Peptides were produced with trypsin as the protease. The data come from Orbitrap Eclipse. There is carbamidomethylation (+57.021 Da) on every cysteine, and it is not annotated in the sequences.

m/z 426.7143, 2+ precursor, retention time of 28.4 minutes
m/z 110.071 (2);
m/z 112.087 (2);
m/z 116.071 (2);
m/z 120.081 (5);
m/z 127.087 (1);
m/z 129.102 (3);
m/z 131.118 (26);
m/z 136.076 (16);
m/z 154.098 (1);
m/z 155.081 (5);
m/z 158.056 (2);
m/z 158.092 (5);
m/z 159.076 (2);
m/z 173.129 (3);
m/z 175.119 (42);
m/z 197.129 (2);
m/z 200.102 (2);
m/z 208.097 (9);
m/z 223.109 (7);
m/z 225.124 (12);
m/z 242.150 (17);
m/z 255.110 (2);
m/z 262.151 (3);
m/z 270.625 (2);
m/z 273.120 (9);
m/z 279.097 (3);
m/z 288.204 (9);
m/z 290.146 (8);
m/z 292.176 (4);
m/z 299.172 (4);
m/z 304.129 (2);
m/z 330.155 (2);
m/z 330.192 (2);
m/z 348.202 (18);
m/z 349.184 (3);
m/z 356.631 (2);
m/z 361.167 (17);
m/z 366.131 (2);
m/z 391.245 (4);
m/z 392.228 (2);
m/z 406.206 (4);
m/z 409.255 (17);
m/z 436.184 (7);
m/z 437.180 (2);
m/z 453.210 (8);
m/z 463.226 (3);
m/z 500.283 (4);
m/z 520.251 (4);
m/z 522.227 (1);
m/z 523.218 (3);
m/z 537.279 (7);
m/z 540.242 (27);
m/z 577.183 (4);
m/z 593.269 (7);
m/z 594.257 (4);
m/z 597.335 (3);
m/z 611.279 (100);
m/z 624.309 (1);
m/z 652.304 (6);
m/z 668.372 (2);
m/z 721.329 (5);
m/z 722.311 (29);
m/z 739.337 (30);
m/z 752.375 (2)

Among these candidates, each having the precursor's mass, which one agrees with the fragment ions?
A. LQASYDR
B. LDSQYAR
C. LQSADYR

A: LQASYDR.

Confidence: firm, 99%
Fragment matches: [(112.087, "imm. R-NH3"), (136.076, "imm. Y"), (158.092, "y1-NH3"), (159.076, "int. AS"), (175.119, "y1"), (200.102, "int. QA"), (225.124, "b2-NH3"), (242.150, "b2"), (270.625, "y4++"), (273.120, "y2-NH3"), (279.097, "int. YD"), (290.146, "y2"), (361.167, "y6-H2O++"), (366.131, "int. SYD"), (436.184, "y3-NH3"), (453.210, "y3"), (522.227, "y4-H2O"), (523.218, "y4-NH3"), (540.242, "y4"), (593.269, "y5-H2O"), (594.257, "y5-NH3"), (611.279, "y5"), (721.329, "y6-H2O"), (722.311, "y6-NH3"), (739.337, "y6")]